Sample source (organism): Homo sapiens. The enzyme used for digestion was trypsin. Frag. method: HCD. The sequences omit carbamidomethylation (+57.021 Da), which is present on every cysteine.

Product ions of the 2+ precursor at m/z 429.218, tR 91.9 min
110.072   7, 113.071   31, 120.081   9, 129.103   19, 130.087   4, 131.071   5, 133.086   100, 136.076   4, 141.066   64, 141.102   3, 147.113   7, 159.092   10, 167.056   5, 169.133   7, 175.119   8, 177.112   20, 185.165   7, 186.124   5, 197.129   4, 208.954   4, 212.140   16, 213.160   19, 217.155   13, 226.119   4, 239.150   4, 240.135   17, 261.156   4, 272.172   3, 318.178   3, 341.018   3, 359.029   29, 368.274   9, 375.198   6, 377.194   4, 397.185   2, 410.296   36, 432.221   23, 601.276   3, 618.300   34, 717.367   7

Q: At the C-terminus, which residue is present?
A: Residue: lysine (K).

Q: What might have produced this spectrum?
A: {"[Carbamyl]-PVWGGGNK": "almost certain"}

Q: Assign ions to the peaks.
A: 147.113 -> y1, 261.156 -> y2, 318.178 -> y3, 375.198 -> y4, 432.221 -> y5, 618.300 -> y6, 717.367 -> y7, 141.066 -> b1, 240.135 -> b2, 129.103 -> y1-H2O, 130.087 -> y1-NH3, 601.276 -> y6-NH3, 113.071 -> a1, 212.140 -> a2, 159.092 -> Imm-W

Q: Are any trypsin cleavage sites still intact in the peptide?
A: No missed sites.

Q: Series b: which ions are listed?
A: b1 and b2.